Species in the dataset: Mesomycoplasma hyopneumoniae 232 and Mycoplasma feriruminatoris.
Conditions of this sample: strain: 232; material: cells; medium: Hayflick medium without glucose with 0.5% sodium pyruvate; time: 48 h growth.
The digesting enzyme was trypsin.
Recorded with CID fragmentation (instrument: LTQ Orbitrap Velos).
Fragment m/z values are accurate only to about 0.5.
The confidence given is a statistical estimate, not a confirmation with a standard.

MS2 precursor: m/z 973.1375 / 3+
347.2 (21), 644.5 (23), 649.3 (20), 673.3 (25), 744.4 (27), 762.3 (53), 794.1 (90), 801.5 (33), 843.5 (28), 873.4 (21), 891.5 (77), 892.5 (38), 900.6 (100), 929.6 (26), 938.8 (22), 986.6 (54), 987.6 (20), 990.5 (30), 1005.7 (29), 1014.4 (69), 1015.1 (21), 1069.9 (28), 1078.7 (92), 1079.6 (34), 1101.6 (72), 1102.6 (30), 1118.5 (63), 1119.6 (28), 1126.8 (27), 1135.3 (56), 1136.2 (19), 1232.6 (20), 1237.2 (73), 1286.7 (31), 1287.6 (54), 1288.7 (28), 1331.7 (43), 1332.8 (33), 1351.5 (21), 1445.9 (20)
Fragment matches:
347.2	y_3
644.5	y_11^2+
649.3	b_6
673.3	y_6
744.4	b_7-H2O
762.3	b_7
794.1	y_14^2+
801.5	y_7
843.5	y_15^2+
873.4	b_8-H2O
891.5	b_8
892.5	b_8 isotope
900.6	y_16^2+
929.6	y_8
986.6	y_9
987.6	y_9 isotope
990.5	b_9
1014.4	y_18^2+
1078.7	y_19^2+
1101.6	y_10
1102.6	y_10 isotope
1118.5	b_10
1119.6	b_10 isotope
1135.3	y_20^2+
1232.6	b_11
1287.6	y_11
1288.7	y_11 isotope
1331.7	b_12
1332.8	b_12 isotope
Proposed peptide: FEGTDVIEVQNVNGQWDGQQNLVEAK
Reliability: almost certain
Alternatives: n/a
PTMs: none
Theoretical neutral mass: 2916.3890 Da
Mass error: +0.6 ppm
Share of listed intensity explained: 80%
Protein match: ABC transporter ATP binding protein (mhp611, Q5ZZU6)
Species: Mesomycoplasma hyopneumoniae
Observed mass: 2916.391 Da
Order not shown by the fragments: F1-V6, N13-Q15, N21-V23, E24-K26